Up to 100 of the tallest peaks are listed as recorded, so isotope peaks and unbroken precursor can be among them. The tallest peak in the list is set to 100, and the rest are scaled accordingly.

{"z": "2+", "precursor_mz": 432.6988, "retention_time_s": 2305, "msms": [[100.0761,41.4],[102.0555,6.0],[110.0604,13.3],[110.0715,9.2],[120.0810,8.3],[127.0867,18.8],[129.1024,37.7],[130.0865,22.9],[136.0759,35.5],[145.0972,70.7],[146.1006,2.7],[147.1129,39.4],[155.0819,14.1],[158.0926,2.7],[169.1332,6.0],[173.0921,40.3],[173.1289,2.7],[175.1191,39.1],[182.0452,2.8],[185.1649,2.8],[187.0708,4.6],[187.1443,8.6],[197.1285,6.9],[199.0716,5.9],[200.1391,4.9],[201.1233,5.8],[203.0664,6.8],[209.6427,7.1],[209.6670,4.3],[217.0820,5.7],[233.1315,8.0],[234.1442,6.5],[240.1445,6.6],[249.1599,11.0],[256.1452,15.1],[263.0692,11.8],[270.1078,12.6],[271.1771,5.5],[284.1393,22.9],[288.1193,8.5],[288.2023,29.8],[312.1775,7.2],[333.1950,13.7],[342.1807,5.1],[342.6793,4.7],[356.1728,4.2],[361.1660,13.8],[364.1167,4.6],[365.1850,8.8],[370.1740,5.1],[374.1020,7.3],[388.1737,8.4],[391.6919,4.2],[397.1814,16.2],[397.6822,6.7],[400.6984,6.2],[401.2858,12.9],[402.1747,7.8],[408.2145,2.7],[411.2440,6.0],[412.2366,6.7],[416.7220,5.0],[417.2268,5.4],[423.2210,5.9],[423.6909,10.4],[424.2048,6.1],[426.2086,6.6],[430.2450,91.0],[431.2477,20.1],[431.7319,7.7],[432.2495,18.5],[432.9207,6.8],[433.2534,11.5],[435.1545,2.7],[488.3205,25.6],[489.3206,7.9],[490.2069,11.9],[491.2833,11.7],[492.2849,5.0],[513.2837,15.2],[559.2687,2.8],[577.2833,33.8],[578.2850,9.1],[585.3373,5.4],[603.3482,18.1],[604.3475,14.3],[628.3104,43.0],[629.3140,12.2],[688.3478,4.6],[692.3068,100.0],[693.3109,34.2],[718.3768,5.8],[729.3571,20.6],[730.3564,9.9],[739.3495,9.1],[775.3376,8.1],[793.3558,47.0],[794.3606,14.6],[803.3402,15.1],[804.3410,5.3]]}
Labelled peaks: 692.31: y5, 430.25: y3, 145.10: a2, 793.36: y6, 628.31: y5-CH4SO, 173.09: b2, 147.11: y1, 129.10: y1-H2O, 693.31: y5 13C, 577.28: y4, 284.14: int(PW), 130.09: y1-NH3, 729.36: y6-CH4SO, 431.25: y3 13C, 397.18: y6^2+, 513.28: y4-CH4SO, 256.15: int(PW-CO), 794.36: y6 13C, 155.08: b2-H2O, 333.20: y2, 270.11: b3-H2O, 629.31: y5-CH4SO 13C, 263.07: int(DM[Oxidation]), 423.69: precursor-H2O^2+, 730.36: y6-CH4SO 13C, 578.29: y4 13C, 365.19: y6-CH4SO^2+, 288.12: b3, 388.17: y6-H2O^2+, 775.34: y6-H2O, 397.68: y6^2+ 13C, 412.24: y3-H2O, 400.70: precursor-CH4SO^2+, 199.07: int(TD-H2O), 217.08: int(TD), 364.12: int(TDM[Oxidation]), 559.27: y4-H2O, 435.15: b4, 146.10: a2 13C
ID: ATDM[Oxidation]PWK (confident, 99%)
Modifications: oxidation on M4 | Mass error: -2.0 ppm | Share of listed intensity explained: 59% | Cleavages seen: 6 of 6 | Species: Homo sapiens | Precursor neutral mass: 863.383 Da | Residues the ladder does not order: none

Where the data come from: The sample derives from Homo sapiens. The sample: material: cultured breast cancer cells. Cleavage enzyme: trypsin. The peptide ions were fragmented by HCD.